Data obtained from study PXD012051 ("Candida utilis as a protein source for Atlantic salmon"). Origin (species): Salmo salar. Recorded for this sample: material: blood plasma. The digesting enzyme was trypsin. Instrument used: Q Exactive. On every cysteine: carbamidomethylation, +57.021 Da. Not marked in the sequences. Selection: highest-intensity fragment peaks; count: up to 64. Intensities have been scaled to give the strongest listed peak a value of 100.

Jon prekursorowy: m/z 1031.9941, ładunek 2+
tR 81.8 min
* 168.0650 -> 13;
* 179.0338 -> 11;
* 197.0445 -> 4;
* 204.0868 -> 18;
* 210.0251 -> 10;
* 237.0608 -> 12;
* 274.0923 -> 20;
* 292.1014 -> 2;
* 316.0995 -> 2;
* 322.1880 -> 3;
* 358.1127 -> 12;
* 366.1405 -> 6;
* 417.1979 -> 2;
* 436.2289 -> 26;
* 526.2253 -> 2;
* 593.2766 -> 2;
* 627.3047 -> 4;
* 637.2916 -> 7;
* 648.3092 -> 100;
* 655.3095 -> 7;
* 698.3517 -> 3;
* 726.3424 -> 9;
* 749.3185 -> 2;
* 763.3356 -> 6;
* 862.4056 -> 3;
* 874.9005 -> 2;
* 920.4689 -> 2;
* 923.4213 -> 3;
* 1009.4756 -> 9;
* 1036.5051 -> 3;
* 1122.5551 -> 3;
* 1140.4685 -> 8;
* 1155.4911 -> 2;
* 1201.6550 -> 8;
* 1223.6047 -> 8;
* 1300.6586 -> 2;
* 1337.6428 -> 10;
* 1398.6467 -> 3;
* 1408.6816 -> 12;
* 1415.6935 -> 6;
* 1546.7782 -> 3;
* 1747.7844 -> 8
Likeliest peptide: SLSETHANTLFVDPDNFR
Est. probability: 99%
Other possibilities: n/a
Error: -0.9 ppm
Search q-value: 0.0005
Protein: Hemoglobin subunit beta-1 (HBB1, C0H824)
Position in protein: 155-172
Residues the ladder does not order: S1-E4, T5-H6, P14-D15, F17-R18
Explained peaks: {"322.1880": "y2", "436.2289": "y3", "648.3092": "y5", "763.3356": "y6", "862.4056": "y7", "1009.4756": "y8", "1122.5551": "y9", "1223.6047": "y10", "1337.6428": "y11", "1408.6816": "y12", "417.1979": "b4", "655.3095": "b6", "726.3424": "b7", "1300.6586": "b12", "1415.6935": "b13", "637.2916": "b6-H2O", "923.4213": "b9-H2O", "1036.5051": "b10-H2O", "1398.6467": "b13-NH3", "698.3517": "a7"}